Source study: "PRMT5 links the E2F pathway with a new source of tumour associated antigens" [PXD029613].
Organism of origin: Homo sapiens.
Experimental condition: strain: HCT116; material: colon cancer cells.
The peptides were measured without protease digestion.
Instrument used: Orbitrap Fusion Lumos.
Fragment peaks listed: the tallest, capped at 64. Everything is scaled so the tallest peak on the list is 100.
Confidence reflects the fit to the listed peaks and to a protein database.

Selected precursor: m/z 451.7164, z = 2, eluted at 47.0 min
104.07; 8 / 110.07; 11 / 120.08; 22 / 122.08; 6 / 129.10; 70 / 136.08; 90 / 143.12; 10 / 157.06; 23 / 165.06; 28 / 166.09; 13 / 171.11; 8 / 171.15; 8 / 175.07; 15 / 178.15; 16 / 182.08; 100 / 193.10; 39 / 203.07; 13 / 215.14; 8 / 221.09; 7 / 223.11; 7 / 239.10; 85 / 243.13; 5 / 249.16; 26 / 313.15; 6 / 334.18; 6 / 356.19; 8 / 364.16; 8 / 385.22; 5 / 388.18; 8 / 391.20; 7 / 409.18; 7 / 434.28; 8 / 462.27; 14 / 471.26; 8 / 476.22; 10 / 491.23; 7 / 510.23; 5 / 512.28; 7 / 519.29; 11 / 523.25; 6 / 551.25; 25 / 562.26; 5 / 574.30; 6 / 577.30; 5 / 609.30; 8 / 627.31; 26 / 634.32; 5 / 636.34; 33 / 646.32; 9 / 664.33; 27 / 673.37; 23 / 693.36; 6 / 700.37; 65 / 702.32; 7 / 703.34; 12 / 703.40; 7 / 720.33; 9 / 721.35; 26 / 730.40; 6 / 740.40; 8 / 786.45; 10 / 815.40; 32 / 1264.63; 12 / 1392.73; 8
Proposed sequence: SDKYGLGY [99%]
Mods: none | Formula: C41H59N9O14 | Error: +0.1 ppm | Share of listed intensity explained: 54% | Bonds covered: 5 of 7 | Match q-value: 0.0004 | Precursor neutral mass: 901.418 Da
Ions assigned:
y1 +Y	182.08
y2 +G	239.10
y6	700.37
y7 +D	815.40
b2 +SD	203.07
b5 +KYG	551.25
b6 +L	664.33
b7 +G	721.35
y2-H2O	221.09
y3-H2O	334.18
y4-H2O	391.20
b3-H2O	313.15
b4-H2O	476.22
b6-H2O	646.32
b7-H2O	703.34
a2	175.07
a5	523.25
a6	636.34
a7	693.36
int. GL-CO	143.12
int. GL	171.11
int. KYGL	462.27
imm Y	136.08